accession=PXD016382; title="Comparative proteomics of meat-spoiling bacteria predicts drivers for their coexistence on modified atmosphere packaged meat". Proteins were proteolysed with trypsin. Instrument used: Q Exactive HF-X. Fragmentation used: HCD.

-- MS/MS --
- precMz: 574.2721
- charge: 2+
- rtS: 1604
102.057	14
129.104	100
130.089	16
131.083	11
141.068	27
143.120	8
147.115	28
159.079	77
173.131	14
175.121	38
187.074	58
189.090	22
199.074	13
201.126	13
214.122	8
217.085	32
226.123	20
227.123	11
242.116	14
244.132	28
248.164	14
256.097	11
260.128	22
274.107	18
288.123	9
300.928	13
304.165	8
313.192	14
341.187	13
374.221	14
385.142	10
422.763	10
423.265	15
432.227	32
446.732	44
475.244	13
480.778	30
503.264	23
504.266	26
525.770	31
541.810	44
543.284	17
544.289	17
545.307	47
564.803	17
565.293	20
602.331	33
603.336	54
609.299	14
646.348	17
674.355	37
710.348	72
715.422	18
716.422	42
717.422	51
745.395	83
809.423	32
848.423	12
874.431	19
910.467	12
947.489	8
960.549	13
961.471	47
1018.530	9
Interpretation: GESEAEIQER (99%)
Modified residues: none | Mass error: +12.5 ppm | Intensity explained: 31% | Species: Carnobacterium maltaromaticum | Stretches of unproven order: G1-E2
Peaks accounted for: {"745.395": "y(6)", "159.079": "a(2)", "187.074": "b(2)", "961.471": "y(8)", "545.307": "y(4)", "175.121": "y(1)", "674.355": "y(5)", "432.227": "y(3)", "874.431": "y(7)", "274.107": "b(3)", "102.057": "immonium E", "256.097": "b(3)-18", "385.142": "b(4)-18", "288.123": "internal-SEA", "304.165": "y(2)"}
Probable co-eluting peptide: GEDKLVEAQR/2 at m/z 572.81, with y(3) 374.221, y(4) 503.264, b(5) 543.284, y(5) 602.331, y(6) 715.422